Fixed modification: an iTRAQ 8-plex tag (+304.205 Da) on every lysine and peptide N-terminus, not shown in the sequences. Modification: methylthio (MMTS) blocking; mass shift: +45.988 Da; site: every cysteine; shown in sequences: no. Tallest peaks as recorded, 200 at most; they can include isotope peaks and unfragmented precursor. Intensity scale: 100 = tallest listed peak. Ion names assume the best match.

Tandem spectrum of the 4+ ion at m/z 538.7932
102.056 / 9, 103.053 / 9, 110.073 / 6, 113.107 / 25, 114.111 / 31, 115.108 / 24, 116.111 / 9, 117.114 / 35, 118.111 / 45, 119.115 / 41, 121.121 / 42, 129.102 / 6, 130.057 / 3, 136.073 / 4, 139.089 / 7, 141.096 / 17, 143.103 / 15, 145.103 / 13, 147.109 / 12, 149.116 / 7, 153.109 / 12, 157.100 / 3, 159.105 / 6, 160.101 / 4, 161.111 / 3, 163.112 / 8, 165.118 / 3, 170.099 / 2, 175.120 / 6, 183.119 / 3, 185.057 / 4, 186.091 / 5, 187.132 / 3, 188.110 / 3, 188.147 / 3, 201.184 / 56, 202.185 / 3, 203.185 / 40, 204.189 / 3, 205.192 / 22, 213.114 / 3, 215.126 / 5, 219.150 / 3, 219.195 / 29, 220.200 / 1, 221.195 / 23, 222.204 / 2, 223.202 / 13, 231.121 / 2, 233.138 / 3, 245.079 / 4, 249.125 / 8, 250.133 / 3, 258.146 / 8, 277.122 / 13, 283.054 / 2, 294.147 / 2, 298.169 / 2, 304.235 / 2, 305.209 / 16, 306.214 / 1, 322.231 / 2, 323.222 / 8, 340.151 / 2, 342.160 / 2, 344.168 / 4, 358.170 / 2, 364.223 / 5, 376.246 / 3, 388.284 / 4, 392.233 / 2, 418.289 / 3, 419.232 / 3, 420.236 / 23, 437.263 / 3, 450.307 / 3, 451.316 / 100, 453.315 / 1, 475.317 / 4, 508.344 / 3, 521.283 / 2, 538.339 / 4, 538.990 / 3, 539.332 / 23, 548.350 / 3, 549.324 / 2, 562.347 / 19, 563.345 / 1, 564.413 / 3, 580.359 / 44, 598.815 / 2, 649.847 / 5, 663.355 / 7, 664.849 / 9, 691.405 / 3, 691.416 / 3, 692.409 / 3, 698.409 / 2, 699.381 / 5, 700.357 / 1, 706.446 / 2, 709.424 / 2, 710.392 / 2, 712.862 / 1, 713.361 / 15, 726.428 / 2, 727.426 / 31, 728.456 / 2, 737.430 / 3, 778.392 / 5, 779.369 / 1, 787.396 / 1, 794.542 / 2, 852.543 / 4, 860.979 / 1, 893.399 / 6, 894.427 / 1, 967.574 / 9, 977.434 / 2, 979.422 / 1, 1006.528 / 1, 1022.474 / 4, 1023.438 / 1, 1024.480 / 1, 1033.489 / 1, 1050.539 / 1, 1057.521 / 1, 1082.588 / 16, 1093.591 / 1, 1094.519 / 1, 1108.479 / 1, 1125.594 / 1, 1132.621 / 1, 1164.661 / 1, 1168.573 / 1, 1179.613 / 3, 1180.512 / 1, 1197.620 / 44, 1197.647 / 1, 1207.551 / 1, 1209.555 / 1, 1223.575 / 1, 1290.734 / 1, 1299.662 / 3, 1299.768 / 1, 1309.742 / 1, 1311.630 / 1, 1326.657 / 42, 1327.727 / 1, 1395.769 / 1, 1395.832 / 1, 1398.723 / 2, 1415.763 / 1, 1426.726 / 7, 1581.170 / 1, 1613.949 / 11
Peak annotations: 451.316 (y1), 580.359 (y2), 727.426 (y3), 364.223 (y3^2+), 420.236 (b1), 852.543 (b2), 967.574 (b3), 1082.588 (b4), 1197.620 (b5), 1326.657 (b6), 713.361 (b7^2+), 562.347 (y2-18), 709.424 (y3-18), 710.392 (y3-17), 1168.573 (y7-17), 1179.613 (b5-18), 778.392 (b8-17^2+), 663.355 (int KDD), 102.056 (immonium E), 305.209 (whole tag), 113.107 (tag reporter), 114.111 (tag reporter), 115.108 (tag reporter), 116.111 (tag reporter), 117.114 (tag reporter), 118.111 (tag reporter), 119.115 (tag reporter), 121.121 (tag reporter), 306.214 (whole tag isotope), 563.345 (y2-18 isotope)
Top candidate: DKDDDEVFEK (confidence 0.99)
Modifications: only the fixed ones
Precursor mass error: -1.2 ppm
Matched intensity: 52%
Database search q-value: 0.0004
Source protein: Eukaryotic translation initiation factor 4 gamma 1 (EIF4G1, Q04637)
Location: 854-863
Organism: Homo sapiens
Neutral mass: 2151.144 Da

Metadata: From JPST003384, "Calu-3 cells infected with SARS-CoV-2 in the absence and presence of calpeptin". The biological material was derived from Homo sapiens. Sample details: strain: Calu-3; material: cells. Proteolysis: trypsin. Acquired on TripleTOF 5600.